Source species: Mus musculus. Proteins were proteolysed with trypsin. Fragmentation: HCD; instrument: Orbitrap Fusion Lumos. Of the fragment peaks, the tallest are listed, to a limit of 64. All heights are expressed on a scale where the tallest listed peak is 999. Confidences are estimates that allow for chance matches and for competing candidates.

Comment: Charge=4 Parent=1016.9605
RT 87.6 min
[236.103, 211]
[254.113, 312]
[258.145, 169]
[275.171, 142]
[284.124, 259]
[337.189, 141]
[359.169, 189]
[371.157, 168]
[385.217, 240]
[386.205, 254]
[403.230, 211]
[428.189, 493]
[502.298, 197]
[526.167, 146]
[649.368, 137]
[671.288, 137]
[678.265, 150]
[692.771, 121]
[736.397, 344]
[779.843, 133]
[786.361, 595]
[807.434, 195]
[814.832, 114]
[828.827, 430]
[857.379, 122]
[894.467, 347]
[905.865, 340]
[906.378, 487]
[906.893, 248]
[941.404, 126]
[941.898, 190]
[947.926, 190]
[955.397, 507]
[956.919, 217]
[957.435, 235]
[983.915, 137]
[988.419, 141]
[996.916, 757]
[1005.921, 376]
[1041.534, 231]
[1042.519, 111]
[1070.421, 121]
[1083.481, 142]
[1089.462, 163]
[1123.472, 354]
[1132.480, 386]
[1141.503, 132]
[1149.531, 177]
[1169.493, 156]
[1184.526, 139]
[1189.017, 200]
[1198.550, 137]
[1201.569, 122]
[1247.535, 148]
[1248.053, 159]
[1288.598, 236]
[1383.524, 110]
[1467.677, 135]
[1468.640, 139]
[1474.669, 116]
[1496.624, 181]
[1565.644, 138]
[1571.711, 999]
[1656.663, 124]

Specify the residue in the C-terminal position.
K, lysine.

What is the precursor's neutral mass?
4063.813 Da [(m/z − 1.00728) × 4].

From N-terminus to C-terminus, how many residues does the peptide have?
Residues: 38.

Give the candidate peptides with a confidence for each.
SRDS(ph)PTGSSGSFHLC(cam)PGVTPSSIVPGESC(cam)FSASFVQQK
P(correct): 95%
Not ruled out: -

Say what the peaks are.
* 275.171 = y2 +QK
* 403.230 = y3 +Q
* 502.298 = y4 +V
* 649.368 = y5 +F
* 736.397 = y6 +S
* 807.434 = y7 +A
* 894.467 = y8 +S
* 1041.534 = y9 +F
* 1201.569 = y10 +C(cam)
* 1288.598 = y11 +S
* 1474.669 = y13 +GE
* 1571.711 = y14 +P
* 786.361 = y14^2
* 359.169 = b3 +SRD
* 526.167 = b4 +S(ph)
* 1383.524 = b13
* 1496.624 = b14 +L
* 1656.663 = b15 +C(cam)
* 828.827 = b15^2
* 905.865 = b17^2 +PG
* 955.397 = b18^2 +V
* 1005.921 = b19^2 +T
* 258.145 = y2-NH3
* 385.217 = y3-H2O
* 386.205 = y3-NH3
* 1184.526 = y10-NH3
* 428.189 = b4-H3PO4
* 857.379 = b9-H3PO4
* 779.843 = b15-H3PO4^2
* 996.916 = b19-H2O^2
* 1089.462 = b21-NH3^2
* 1132.480 = b22-H2O^2
* 1189.017 = b23-H2O^2
* 284.124 = int PGE
* 371.157 = int PGES

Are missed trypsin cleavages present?
missed=1; after R2.

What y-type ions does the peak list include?
y2, y3, y4, y5, y6, y7, y8, y9, y10, y11, y13 and y14.

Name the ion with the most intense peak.
The ion y14 accounts for m/z 1571.711: the last 14 residues (PGESCFSASFVQQK), charge 1+.